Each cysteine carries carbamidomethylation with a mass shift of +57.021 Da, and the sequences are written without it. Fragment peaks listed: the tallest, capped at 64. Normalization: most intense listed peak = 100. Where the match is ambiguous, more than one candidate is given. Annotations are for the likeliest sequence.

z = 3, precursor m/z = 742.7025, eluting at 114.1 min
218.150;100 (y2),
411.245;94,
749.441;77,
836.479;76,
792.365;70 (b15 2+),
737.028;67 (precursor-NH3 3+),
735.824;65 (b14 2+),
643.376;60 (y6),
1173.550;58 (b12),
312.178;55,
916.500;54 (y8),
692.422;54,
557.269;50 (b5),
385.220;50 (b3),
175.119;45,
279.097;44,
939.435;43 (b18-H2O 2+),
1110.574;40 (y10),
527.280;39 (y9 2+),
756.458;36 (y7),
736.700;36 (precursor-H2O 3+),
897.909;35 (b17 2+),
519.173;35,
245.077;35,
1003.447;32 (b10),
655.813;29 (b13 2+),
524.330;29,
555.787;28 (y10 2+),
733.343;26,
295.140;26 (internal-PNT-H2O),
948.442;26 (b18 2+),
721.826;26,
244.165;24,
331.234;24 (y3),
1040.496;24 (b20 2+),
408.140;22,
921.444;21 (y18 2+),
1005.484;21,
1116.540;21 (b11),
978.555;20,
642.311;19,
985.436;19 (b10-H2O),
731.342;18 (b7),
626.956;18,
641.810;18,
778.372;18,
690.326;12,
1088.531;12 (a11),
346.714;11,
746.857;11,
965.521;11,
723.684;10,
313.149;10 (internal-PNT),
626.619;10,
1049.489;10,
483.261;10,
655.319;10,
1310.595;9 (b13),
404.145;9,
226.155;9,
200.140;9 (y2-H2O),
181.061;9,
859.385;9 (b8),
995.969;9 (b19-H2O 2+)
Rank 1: RIDGDSSQGSIGHCLPNTLAK
Confidence: 99%
Molecular formula: C91H152N30O33S
Calculated mass: 2225.0859 Da
Error: -0.1 ppm
Bonds covered: 14 of 20
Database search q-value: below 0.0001
From protein: Luciferin 4-monooxygenase (TRIADDRAFT_20283, B3RK46)
Residues: 344-364
Neutral mass: 2225.086 Da
Residues whose order the peaks leave open: R1-D3, G4-D5, G9-S10, P16-N17

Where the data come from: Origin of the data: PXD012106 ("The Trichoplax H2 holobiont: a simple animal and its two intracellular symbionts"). Species of origin: Trichoplax sp. H2. Recorded for this sample: material: whole animals. Proteins were proteolysed with trypsin. Run on Q Exactive, fragmented with HCD.